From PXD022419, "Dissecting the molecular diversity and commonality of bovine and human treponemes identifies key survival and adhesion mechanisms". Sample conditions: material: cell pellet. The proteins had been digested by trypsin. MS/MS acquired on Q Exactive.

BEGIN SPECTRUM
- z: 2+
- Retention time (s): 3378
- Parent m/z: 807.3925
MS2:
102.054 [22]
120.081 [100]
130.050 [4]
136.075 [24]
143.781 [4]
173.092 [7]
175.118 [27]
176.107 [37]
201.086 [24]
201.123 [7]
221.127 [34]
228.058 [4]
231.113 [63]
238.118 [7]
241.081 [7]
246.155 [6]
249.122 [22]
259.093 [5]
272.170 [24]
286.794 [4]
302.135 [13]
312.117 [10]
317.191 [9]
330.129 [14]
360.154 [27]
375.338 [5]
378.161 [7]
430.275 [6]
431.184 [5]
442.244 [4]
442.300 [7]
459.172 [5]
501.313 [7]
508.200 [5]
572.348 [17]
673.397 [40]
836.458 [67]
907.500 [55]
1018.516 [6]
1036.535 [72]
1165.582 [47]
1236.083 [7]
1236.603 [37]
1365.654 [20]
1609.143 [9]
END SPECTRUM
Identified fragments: 120.081 (immonium F), 1036.535 (y10), 836.458 (y8), 231.113 (b2-H2O), 907.500 (y9), 1165.582 (y11), 673.397 (y7), 221.127 (a2), 175.118 (y1), 360.154 (b3-H2O), 136.075 (immonium Y), 201.086 (internal EA), 102.054 (immonium E), 249.122 (b2), 1365.654 (y13), 572.348 (y6), 330.129 (internal EAE), 302.135 (internal TEA), 312.117 (internal EAE-H2O), 317.191 (y3), 173.092 (internal TA), 241.081 (internal EE-H2O), 378.161 (b3), 501.313 (y5), 430.275 (y4), 1018.516 (y10-H2O), 246.155 (y2), 259.093 (internal EE), 459.172 (internal EAEE)
Best match: FTEAEEAYTAALAAR, probability 99%
Mods: none | Chemical formula: C71H108N18O25 | Protein match: Tetratricopeptide repeat protein (HMPREF9195_01051, A0AA87NSB0) | Location: 114-128 | Neutral mass: 1612.770 Da | Order taken from the database: F1-T2